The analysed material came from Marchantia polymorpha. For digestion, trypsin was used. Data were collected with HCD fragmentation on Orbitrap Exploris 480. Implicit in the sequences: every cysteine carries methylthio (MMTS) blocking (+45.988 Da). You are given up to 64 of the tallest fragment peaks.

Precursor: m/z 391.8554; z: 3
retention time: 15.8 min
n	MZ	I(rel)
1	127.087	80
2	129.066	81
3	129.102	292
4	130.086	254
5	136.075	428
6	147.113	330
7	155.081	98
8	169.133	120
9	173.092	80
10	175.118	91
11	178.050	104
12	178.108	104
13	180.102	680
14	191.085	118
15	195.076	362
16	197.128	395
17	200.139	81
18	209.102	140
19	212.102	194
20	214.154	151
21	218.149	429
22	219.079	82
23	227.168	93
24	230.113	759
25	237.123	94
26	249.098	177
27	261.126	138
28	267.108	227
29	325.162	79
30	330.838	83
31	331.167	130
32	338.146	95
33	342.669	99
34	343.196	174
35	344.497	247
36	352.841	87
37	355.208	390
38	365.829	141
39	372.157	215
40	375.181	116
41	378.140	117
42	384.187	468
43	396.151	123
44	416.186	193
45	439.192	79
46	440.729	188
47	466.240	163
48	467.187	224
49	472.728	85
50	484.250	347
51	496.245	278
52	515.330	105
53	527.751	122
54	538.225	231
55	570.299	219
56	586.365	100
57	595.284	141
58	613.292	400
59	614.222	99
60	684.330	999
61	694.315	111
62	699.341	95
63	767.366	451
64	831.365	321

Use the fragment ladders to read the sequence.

The neutral mass of the precursor (m/z 391.8554, 3+) is 1172.544 Da.

From a start of water plus a proton (19.018), the y ions read from the C-terminal end:
y1 147.113: +128.095 = K
y2 218.149: +71.036 = A
y3 355.208: +137.059 = H
y4 484.250: +129.042 = E
y5 613.292: +129.042 = E
y6 684.330: +71.038 = A
y7 831.365: +147.035 = M(+15.99)
From the last y ion to the intact peptide (MH+): 342.19 = a gap that fits R + W (order open)

b series | from N-terminus | start H+ (1.007):
b2 230.113: +229.106 = a gap that fits Q + T (order open)
b3 343.196: +113.083 = L/I

These singly charged ions give only part of the sequence: [gap 229.106]LM(ox)AEEHAK. L stands for leucine or isoleucine, which have the same mass.

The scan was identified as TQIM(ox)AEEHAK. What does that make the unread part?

229.106 Da is TQ, whose residues add up to 229.106.
Whole peptide: calculated 1172.550 Da, measured 1172.544.

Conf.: 0.99
Annotated peaks: {"129.102": "y(1)-H2O+", "130.086": "y(1)-NH3+", "147.113": "y(1)+", "178.108": "y(3)++", "191.085": "int. M(ox)A-CO", "200.139": "y(2)-H2O+", "209.102": "int. HA", "212.102": "b(2)-H2O+", "218.149": "y(2)+", "219.079": "int. M(ox)A", "230.113": "b(2)+", "249.098": "int. EH-H2O", "261.126": "int. IM(ox)", "267.108": "int. EH", "338.146": "int. EHA", "342.669": "y(6)++", "343.196": "b(3)+", "355.208": "y(3)+", "378.140": "int. EEH-H2O", "384.187": "y(7)-CH4SO++", "396.151": "int. EEH", "416.186": "y(7)++", "440.729": "y(8)-CH4SO++", "466.240": "y(4)-H2O+", "467.187": "int. AEEH", "472.728": "y(8)++", "484.250": "y(4)+", "527.751": "y(9)-H2O++", "595.284": "y(5)-H2O+", "613.292": "y(5)+", "684.330": "y(6)+", "767.366": "y(7)-CH4SO+", "831.365": "y(7)+"}